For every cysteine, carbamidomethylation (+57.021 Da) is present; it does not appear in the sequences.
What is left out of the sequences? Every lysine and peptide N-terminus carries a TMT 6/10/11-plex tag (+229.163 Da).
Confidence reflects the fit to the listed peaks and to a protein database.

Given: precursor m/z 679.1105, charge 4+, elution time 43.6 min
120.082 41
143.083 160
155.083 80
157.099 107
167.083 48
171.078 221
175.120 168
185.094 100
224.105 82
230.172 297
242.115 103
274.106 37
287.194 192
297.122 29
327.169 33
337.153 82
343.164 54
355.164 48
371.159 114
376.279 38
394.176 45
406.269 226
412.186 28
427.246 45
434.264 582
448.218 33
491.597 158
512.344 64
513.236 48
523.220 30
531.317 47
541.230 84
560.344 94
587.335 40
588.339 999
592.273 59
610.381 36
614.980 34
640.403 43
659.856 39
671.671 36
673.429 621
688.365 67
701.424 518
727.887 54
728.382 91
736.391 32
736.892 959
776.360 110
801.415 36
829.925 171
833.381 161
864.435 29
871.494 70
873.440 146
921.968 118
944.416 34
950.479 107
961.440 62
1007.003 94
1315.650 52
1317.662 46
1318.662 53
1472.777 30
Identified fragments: 588.339 is b4 | 736.892 is y13(2+) | 673.429 is a5 | 434.264 is b2 | 701.424 is b5 | 230.172 is tag ion | 406.269 is a2 | 171.078 is internal P(ox)G | 287.194 is b1 | 829.925 is y15(2+) | 175.120 is y1 | 833.381 is y9 | 143.083 is internal P(ox)G-28 | 491.597 is y13(3+) | 873.440 is y16(2+) | 921.968 is y17(2+) | 371.159 is internal PSGE | 776.360 is y8 | 157.099 is internal PS-28 | 950.479 is y18(2+) | 242.115 is internal GPS | 185.094 is internal PS | 1007.003 is y19(2+) | 560.344 is a4 | 728.382 is y13-18(2+) iso1 | 541.230 is internal P(ox)GPSGE | 224.105 is internal GPS-18 | 155.083 is internal PG | 871.494 is b7 | 688.365 is y12(2+) | 512.344 is internal PGK | 961.440 is y10 | 592.273 is y6 | 727.887 is y13-18(2+) | 355.164 is internal P(ox)GPS | 167.083 is internal PS-18 | 531.317 is b3 | 640.403 is internal PGKQ | 120.082 is Imm-F | 659.856 is y11(2+) | 274.106 is internal SGE | 671.671 is y19(3+) | 801.415 is y14(2+) | 614.980 is y17(3+) | 944.416 is y10-17 | 448.218 is y4 | 1472.777 is y13 | 864.435 is y16-18(2+) | 412.186 is internal P(ox)GPSG
Proposed sequence: GFPGLP(ox)GPSGEPGKQGPSGSSGER [strong, 90%]
Elemental formula: C111[13C]8H187N31[15N]2O39
Calculated mass: 2712.3873 Da
Explained intensity: 92%
Bond coverage: 19 of 23
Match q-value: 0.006
Measured neutral mass: 2712.413 Da

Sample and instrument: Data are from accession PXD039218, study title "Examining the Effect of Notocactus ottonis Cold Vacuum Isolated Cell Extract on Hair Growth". The sample: organism: Mus musculus; material: skin; treatment: vehicle (propylene glycol, ethanol, water); time: 1 week; fraction: 4. Digestion was done with trypsin. Tandem mass spectra were obtained on Q Exactive by means of HCD fragmentation.